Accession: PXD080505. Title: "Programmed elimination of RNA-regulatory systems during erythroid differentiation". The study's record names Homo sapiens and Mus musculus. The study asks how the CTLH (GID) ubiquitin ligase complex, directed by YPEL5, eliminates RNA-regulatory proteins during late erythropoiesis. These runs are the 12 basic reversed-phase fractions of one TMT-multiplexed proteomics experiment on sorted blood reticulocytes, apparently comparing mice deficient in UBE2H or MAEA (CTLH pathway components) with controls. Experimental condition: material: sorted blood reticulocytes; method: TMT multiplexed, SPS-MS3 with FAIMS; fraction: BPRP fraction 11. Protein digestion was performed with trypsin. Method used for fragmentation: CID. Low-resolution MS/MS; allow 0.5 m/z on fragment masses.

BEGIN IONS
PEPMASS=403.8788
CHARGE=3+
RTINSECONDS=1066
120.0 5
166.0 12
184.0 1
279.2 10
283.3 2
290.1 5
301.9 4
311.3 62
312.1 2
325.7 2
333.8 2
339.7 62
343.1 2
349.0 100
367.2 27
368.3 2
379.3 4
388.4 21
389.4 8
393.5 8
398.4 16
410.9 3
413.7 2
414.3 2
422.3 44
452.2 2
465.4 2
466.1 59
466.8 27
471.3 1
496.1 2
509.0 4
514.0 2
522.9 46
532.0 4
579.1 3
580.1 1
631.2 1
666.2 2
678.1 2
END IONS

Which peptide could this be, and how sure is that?
(+229.16)-HPDSHQLF (secure, 98%)

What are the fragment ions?
120.0 -> imm(F), 166.0 -> y1, 279.2 -> y2, 290.1 -> b3²⁺, 311.3 -> b6³⁺, 333.8 -> b4²⁺, 349.0 -> b7³⁺, 367.2 -> b1, 368.3 -> b1 M+1, 422.3 -> y7²⁺, 466.1 -> b6²⁺, 522.9 -> b7²⁺, 579.1 -> b3

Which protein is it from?
Ras GTPase-activating protein-binding protein 1 (G3BP1, Q13283, Homo sapiens), residues 336 to 343 (not unique: other genes encoding it, 1).